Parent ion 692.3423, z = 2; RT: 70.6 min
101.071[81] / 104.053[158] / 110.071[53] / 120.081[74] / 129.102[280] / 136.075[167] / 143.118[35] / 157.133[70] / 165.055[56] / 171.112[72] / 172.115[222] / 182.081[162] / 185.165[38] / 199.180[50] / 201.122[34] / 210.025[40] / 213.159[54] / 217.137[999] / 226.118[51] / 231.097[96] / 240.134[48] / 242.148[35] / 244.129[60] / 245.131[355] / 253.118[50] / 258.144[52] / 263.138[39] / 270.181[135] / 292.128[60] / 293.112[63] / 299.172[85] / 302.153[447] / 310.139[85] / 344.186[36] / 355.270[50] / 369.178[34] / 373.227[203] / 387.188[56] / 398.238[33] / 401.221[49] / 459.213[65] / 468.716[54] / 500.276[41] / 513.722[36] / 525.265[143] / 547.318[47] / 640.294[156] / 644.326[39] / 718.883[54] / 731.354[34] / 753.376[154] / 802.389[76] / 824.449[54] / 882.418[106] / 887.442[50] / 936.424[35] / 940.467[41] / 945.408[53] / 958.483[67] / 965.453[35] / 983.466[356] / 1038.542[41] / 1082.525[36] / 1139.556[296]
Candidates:
#1 MIGVTEIDKGSAY | confident, 98%
Calculated mass: 1382.6752 Da | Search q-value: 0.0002 | From protein: 1-acyl-sn-glycerol-3-phosphate acyltransferase delta (AGPAT4, Q9NRZ5) | Protein positions: 355-367 | Protein's organism: Homo sapiens | Observed mass: 1382.670 Da
Marked peaks: a2 (217.14), b3 (302.15), y9 (983.47), b2 (245.13), y11 (1139.56), a4 (373.23), imm Y (136.08), y1 (182.08), imm M (104.05), y6 (640.29), y7 (753.38), y5 (525.27), IGV internal (270.18), y8 (882.42), TE internal (231.10), IG internal (171.11), DK internal (244.13), GVTE internal (387.19), GVT internal (258.14), y2 (253.12), b4 (401.22), GVT-H2O internal (240.13), y10 (1082.53), y9-H2O (965.45), IG-CO internal (143.12), VT internal (201.12)

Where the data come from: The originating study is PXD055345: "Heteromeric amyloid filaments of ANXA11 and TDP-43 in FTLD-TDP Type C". This one is from Homo sapiens. Experimental condition: material: prefrontal cortex, sarkosyl-insoluble filament extract; clinical group: FTLD-TDP type C; extract: sarkosyl-insoluble, chymotrypsin digest; fraction: 2. Proteins were subjected to digestion with chymotrypsin. The fragmentation method was HCD, and the measurements were made on Q Exactive Plus.